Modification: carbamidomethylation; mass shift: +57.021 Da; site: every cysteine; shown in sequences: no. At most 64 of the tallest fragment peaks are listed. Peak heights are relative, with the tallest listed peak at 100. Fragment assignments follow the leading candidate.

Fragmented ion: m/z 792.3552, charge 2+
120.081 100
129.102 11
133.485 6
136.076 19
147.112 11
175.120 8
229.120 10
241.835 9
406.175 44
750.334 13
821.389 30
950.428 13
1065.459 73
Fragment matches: 175.12 -> y1, 750.33 -> y6, 821.39 -> y7, 950.43 -> y8, 1065.46 -> y9, 406.18 -> b3, 229.12 -> int(LD), 120.08 -> F immonium
Call: (-17.03)-QFFLDEADEMLSR (high)
Modifications: cyclisation to pyroglutamate on the N-terminus; Error: -1.0 ppm; Bonds covered: 6 of 12; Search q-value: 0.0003; Neutral mass: 1582.696 Da

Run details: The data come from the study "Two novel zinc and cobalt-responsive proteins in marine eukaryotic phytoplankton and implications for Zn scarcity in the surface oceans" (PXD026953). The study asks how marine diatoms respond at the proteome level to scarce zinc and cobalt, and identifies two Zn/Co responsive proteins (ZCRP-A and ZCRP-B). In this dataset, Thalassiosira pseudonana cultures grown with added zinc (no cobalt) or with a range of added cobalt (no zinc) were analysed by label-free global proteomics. Recorded for this sample: organism: Thalassiosira pseudonana; strain: CCMP1335; material: whole cells; treatment: zinc added (no cobalt); time: log phase; medium: EDTA-buffered trace metal seawater medium. Protease for the digest: trypsin. Run on Q Exactive.